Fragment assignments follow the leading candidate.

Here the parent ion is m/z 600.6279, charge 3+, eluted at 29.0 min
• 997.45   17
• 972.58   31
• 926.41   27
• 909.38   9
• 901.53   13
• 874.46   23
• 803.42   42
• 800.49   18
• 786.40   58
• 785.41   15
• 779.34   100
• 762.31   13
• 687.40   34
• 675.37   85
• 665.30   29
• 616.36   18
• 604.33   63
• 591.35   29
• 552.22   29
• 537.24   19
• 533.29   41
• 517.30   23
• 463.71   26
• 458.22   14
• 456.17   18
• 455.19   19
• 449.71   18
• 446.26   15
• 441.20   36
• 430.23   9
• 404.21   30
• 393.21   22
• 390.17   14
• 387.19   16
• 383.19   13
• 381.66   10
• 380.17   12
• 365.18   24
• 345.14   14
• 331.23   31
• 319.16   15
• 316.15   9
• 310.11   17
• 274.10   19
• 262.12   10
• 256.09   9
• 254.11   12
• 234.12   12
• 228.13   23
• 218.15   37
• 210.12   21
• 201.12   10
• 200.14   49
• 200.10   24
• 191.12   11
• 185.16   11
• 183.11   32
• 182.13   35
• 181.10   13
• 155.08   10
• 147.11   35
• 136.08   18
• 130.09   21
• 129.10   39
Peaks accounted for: 147.11 (y1 +K), 218.15 (y2 +A), 331.23 (y3 +L), 446.26 (y4 +D), 533.29 (y5 +S), 604.33 (y6 +A), 675.37 (y7 +A), 803.42 (y8 +Q), 874.46 (y9 +A), 380.17 (b3 +NQH), 552.22 (b5 +GD), 665.30 (b6 +I), 779.34 (b7 +N), 390.17 (b7^2+), 926.41 (b8 +F), 463.71 (b8^2+), 997.45 (b9 +A), 129.10 (y1-H2O), 130.09 (y1-NH3), 200.14 (y2-H2O), 201.12 (y2-NH3), 785.41 (y8-H2O), 786.40 (y8-NH3), 393.21 (y8-H2O^2+), 762.31 (b7-NH3), 381.66 (b7-NH3^2+), 909.38 (b8-NH3), 455.19 (b8-NH3^2+), 200.10 (int(AQ)), 234.12 (int(NF-CO)), 256.09 (int(ASD-H2O)), 262.12 (int(NF)), 274.10 (int(ASD)), 310.11 (int(HGD)), 316.15 (int(SDL)), 345.14 (int(AASD)), 387.19 (int(ASDL))
Assignment: NQHGDINFAQAASDLAK
Probability: 0.99
Modified residues: none
Intensity explained: 65%
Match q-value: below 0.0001
Measured neutral mass: 1798.862 Da
Likely also present: QVATLAVIGAEK [z=2] - 228.13 (b2), 404.21 (y4), 517.30 (y5), 616.36 (y6), 687.40 (y7), 800.49 (y8), 901.53 (y9), 972.58 (y10)

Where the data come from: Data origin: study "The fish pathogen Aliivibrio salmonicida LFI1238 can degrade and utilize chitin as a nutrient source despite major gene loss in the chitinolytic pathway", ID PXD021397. Sampled organism(s): Aliivibrio salmonicida LFI1238. Recorded for this sample: strain: LFI1238; medium: minimal medium with 1% beta-chitin as sole carbon source; time: mid-exponential phase. Proteins were cut into peptides with trypsin. Which instrument and fragmentation? Q Exactive and HCD.